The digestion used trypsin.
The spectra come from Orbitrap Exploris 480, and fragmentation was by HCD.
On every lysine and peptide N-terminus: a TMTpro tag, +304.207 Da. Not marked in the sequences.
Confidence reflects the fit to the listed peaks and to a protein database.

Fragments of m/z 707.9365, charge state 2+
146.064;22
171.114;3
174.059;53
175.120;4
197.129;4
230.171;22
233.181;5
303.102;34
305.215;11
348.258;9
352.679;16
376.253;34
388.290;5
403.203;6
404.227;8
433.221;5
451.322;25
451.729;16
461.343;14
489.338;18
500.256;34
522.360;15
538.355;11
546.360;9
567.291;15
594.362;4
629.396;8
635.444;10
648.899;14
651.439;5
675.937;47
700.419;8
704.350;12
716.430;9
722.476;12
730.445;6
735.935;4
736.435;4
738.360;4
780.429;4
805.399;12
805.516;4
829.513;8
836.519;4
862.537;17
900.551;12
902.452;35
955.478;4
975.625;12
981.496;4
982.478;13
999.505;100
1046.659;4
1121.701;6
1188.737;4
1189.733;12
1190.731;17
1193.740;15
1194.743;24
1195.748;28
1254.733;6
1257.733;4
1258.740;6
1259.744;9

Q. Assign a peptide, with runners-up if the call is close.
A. AIGM(ox)SLAK, 99%

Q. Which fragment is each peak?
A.
  451.322 y1
  522.360 y2
  635.444 y3
  722.476 y4
  376.253 b1
  489.338 b2
  546.360 b3
  780.429 b5
  805.516 y5-CH4SO
  862.537 y6-CH4SO
  975.625 y7-CH4SO
  629.396 b4-CH4SO
  716.430 b5-CH4SO
  829.513 b6-CH4SO
  900.551 b7-CH4SO
  348.258 a1
  461.343 a2
  675.937 precursor-CH4SO++
  305.215 intact tag